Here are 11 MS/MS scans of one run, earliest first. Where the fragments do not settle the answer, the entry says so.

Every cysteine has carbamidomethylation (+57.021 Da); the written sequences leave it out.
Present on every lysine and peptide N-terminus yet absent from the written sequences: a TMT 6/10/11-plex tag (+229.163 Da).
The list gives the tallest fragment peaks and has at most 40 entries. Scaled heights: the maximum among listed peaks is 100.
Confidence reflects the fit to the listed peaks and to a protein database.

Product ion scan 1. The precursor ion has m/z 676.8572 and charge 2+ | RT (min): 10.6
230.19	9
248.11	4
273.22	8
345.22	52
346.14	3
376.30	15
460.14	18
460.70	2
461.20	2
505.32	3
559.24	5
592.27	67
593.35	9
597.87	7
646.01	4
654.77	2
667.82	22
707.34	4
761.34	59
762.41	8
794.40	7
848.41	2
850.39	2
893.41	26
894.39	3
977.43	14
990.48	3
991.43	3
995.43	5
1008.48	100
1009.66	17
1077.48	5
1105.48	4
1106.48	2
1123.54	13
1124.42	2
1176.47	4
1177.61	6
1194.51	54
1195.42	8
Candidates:
  N[Deamidated]DVSDSEK	99%
Modifications: deamidation on N1
Calculated monoisotopic mass: 1351.6873 Da
Explained peaks:
  1008.48 y(7)
  592.27 y(3)
  761.34 b(5)
  345.22 b(1)
  893.41 y(6)
  667.82 p-18^2
  460.14 b(2)
  1009.66 y(7)+i
  376.30 y(1)
  977.43 b(7)
  593.35 y(3)+i
  762.41 b(5)+i
  794.40 y(5)
  559.24 b(3)
  707.34 y(4)
  990.48 y(7)-18
  894.39 y(6)+i
  505.32 y(2)
  848.41 b(6)

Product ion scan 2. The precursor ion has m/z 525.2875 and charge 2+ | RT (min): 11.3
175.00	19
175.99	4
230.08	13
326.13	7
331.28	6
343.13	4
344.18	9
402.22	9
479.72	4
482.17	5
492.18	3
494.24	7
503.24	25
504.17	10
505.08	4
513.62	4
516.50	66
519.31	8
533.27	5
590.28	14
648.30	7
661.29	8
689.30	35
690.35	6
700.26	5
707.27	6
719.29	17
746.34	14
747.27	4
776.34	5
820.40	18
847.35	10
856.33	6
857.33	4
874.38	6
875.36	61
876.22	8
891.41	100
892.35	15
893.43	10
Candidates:
  TAMGVGER	99%
Modifications: only the fixed ones
Calculated monoisotopic mass: 1048.5538 Da
Explained peaks:
  516.50 p-18^2
  875.36 b(7)
  689.30 b(5)
  175.00 y(1)
  719.29 y(7)
  590.28 b(4)
  746.34 b(6)
  847.35 a(7)
  402.22 b(2)
  344.18 y(3)-17
  876.22 b(7)+i
  648.30 y(6)
  331.28 b(1)
  690.35 b(5)+i
  533.27 b(3)
  343.13 y(3)-18
  747.27 b(6)+i

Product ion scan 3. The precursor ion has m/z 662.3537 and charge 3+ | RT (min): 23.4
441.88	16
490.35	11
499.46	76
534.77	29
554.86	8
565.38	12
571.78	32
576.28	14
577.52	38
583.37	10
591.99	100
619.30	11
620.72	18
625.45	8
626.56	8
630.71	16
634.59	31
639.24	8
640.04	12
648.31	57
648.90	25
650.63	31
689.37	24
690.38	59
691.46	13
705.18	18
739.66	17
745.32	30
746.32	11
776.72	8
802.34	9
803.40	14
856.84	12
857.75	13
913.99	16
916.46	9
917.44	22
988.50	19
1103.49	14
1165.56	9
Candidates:
  AVVMDHDANIISVSQ[Deamidated]R	85%
  AVVMDHDAN[Deamidated]IISVSQR	5%
Positional isomers that this scan does not fully resolve.
Modifications: deamidation on Q15
Calculated monoisotopic mass: 1984.0251 Da
Explained peaks for the first candidate:
  591.99 b(9)^2
  690.38 y(6)
  648.31 b(10)^2
  745.32 b(5)
  534.77 b(8)^2
  917.44 y(8)
  988.50 y(9)
  620.72 y(11)^2
  705.18 b(11)^2
  441.88 b(6)^2
  803.40 y(7)
  1103.49 y(10)
  691.46 y(6)+i
  746.32 b(5)+i
  1165.56 b(9)-17
  639.24 b(10)-18^2

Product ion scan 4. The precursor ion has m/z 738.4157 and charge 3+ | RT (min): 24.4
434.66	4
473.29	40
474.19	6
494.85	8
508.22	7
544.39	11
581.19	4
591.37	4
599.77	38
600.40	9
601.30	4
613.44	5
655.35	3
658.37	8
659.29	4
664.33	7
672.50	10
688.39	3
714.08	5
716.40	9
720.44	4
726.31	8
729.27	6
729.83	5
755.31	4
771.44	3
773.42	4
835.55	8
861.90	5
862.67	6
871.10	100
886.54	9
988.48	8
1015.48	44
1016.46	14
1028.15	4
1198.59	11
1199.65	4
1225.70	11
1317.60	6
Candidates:
  ANTGVTLEPIN[Deamidated]SQNAPK	40%
  ANTGVTLEPINSQ[Deamidated]NAPK	30%
  ANTGVTLEPINSQN[Deamidated]APK	30%
Positional isomers that this scan does not fully resolve.
Explained peaks for the first candidate:
  871.10 b(15)^2
  1015.48 b(8)
  473.29 y(2)
  599.77 y(9)^2
  1016.46 b(8)+i
  1198.59 y(9)
  544.39 y(3)
  1225.70 b(10)
  672.50 b(5)
  886.54 b(7)
  835.55 b(14)^2
  988.48 y(7)
  494.85 y(7)^2
  658.37 y(4)
  664.33 y(10)^2
  508.22 b(8)^2
  474.19 y(2)+i
  613.44 b(10)^2
  861.90 b(15)-18^2
  1199.65 y(9)+i
  773.42 b(6)
  755.31 b(6)-18
  659.29 y(4)+i
  771.44 y(12)^2

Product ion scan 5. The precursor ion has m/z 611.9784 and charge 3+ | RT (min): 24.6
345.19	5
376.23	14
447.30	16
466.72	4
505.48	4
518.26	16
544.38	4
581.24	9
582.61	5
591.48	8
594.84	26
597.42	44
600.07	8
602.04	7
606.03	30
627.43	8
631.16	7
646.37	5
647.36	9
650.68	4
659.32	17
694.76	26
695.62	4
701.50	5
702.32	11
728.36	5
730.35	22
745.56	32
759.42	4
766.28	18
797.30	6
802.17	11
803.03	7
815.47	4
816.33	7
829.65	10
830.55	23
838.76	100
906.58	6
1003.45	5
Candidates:
  DAQSALTVSETTFGR and a sodium ion in place of a proton (+21.982 Da), position not fixed by the fragments	40%
Explained peaks:
  745.56 y(14)^2
  606.03 p-18^3
  830.55 b(14)^2
  702.32 b(5)
  802.17 b(13)^2
  581.24 y(5)
  627.43 b(10)^2
  631.16 b(4)
  797.30 b(6)-18
  728.36 b(12)^2
  345.19 b(1)
  544.38 b(3)
  815.47 b(6)

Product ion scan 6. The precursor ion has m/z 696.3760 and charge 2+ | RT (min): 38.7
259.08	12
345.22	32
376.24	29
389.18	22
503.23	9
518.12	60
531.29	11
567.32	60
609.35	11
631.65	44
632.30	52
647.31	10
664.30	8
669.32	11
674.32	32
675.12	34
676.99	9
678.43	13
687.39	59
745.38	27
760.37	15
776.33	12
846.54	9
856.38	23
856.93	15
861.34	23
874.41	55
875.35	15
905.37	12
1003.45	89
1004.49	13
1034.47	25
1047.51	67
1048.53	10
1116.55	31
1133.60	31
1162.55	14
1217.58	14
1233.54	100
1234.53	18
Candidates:
  DWTIEQ[Deamidated]ITR	99%
Modifications: deamidation on Q6
Calculated monoisotopic mass: 1390.7295 Da
Explained peaks:
  1003.45 b(6)
  1047.51 y(8)
  518.12 y(4)
  687.39 p-18^2
  874.41 b(5)
  632.30 b(3)
  345.22 b(1)
  1116.55 b(7)
  745.38 b(4)
  856.38 b(5)-18
  861.34 y(7)
  389.18 y(3)
  875.35 b(5)+i
  760.37 y(6)
  1217.58 b(8)
  1004.49 b(6)+i
  259.08 y(2)-17
  531.29 b(2)
  1048.53 y(8)+i
  647.31 y(5)
  503.23 a(2)

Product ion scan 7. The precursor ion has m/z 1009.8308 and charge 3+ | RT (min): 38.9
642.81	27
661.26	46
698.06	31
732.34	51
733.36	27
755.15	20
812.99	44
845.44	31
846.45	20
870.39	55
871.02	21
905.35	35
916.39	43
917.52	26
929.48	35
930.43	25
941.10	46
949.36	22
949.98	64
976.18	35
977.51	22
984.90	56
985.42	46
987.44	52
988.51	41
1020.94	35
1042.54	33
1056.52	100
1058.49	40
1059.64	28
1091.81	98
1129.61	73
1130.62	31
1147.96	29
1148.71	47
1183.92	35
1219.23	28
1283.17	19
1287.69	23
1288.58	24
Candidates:
  LAQMQ[Deamidated]QLSHQDDDSAAAAALAAQTGER	10%
  LAQMQQ[Deamidated]LSHQDDDSAAAAALAAQTGER	10%
  LAQ[Deamidated]MQQLSHQDDDSAAAAALAAQTGER	10%
  LAQMQQLSHQDDDSAAAAALAAQ[Deamidated]TGER	5%
Positional isomers that this scan does not fully resolve.
Explained peaks for the first candidate:
  1056.52 b(18)^2
  1129.61 y(12)
  987.44 y(10)
  732.34 y(7)
  1148.71 b(20)^2
  985.42 b(16)^2
  661.26 y(6)
  916.39 y(9)
  988.51 y(10)+i
  1058.49 y(11)
  1020.94 b(17)^2
  1183.92 b(21)^2
  845.44 y(8)
  1059.64 y(11)+i
  733.36 y(7)+i
  917.52 y(9)+i
  1287.69 y(14)
  949.36 y(19)^2
  871.02 b(13)^2
  846.45 y(8)+i

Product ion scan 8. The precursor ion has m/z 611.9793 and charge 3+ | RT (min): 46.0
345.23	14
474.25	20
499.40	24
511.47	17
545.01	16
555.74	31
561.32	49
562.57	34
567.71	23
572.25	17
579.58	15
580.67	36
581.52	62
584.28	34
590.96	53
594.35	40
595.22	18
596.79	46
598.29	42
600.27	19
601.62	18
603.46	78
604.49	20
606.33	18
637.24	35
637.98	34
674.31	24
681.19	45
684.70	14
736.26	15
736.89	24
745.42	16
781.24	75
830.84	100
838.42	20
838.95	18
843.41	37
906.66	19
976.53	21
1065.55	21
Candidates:
  LNEMAADDALSEAVR	90%
Modifications: only the fixed ones
Calculated monoisotopic mass: 1832.9141 Da
Explained peaks:
  830.84 b(14)^2
  781.24 b(13)^2
  561.32 y(5)
  681.19 b(11)^2
  580.67 b(9)^2
  637.24 b(10)^2
  674.31 y(6)
  474.25 y(4)
  606.33 p-18^3
  745.42 y(7) or b(12)^2
  736.26 b(12)-18^2
  345.23 y(3)

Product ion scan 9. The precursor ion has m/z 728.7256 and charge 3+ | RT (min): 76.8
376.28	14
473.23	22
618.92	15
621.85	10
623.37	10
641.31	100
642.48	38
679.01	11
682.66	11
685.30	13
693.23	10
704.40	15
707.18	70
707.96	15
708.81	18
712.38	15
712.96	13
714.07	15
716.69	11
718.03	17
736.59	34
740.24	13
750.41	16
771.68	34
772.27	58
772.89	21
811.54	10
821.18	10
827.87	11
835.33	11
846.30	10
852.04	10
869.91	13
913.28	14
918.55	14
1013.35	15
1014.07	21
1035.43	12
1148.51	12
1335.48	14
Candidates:
  CVNM[Oxidation]VADLWHAPAPK isolated at M+1	35%
  CVN[Deamidated]M[Oxidation]VADLWHAPAPK	10%
The 1 Da shift has two readings: isotope or deamidation.
Explained peaks for the first candidate:
  641.31 y(4)
  772.27 b(11)^2
  642.48 y(4)+i
  736.59 b(10)^2
  473.23 y(2)
  750.41 b(4)
  712.38 y(5)
  376.28 y(1)
  1148.51 b(8)
  1035.43 b(7) or y(7)
  623.37 y(4)-18 or y(9)-18^2
  811.54 b(12)-18^2

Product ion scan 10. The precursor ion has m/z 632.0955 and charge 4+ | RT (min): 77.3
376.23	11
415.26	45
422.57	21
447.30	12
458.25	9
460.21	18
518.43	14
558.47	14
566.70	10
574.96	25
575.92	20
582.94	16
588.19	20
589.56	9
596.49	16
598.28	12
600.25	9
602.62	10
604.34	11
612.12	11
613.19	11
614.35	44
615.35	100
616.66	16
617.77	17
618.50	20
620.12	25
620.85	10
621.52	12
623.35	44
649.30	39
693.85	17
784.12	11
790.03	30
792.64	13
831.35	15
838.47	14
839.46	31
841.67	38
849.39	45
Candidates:
  DRVEDATLVLSVGDEVEAK and a sodium ion in place of a proton (+21.982 Da), position not fixed by the fragments	40%
Explained peaks:
  649.30 y(10)^2
  841.67 y(14)^2
  447.30 y(2)
  598.28 y(3)
  376.23 y(1)
  600.25 b(3)
  458.25 b(6)^2

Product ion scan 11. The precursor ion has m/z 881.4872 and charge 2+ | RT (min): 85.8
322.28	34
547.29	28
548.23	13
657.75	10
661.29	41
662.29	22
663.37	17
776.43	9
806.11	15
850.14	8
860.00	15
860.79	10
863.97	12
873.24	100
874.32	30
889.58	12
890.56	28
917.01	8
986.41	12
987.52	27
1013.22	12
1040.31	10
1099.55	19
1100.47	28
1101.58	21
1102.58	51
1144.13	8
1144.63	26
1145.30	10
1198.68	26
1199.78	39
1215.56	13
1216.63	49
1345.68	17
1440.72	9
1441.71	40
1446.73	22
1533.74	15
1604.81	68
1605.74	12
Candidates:
  STENPDLLVLEFR	99%
Modifications: only the fixed ones
Calculated monoisotopic mass: 1760.9512 Da
Explained peaks:
  661.29 b(4)
  322.28 y(2)
  547.29 b(3)
  987.52 y(8)-17
  1198.68 b(9)
  662.29 b(4)+i
  1101.58 y(9)
  1099.55 b(8)
  663.37 y(5)
  548.23 b(3)+i
  1215.56 y(10)
  986.41 b(7)
  889.58 y(7)
  1440.72 b(11)
  776.43 y(6)

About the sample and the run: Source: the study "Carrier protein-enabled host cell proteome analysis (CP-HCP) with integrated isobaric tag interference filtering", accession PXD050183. Sample source (organism): Escherichia coli. DH5-alpha E. coli grown in LB, lysed, trypsin-digested, TMT-labelled and multiplexed with varying carrier proteome and BSA; analysed on Orbitrap Fusion by data-dependent MS2 or SPS-MS3 with real-time search. Sample details: strain: DH5-alpha; material: cell lysate digest; medium: LB broth. Digestion: trypsin. Acquisition details: instrument Orbitrap Fusion, fragmentation CID. Fragment tolerance: 0.5 m/z.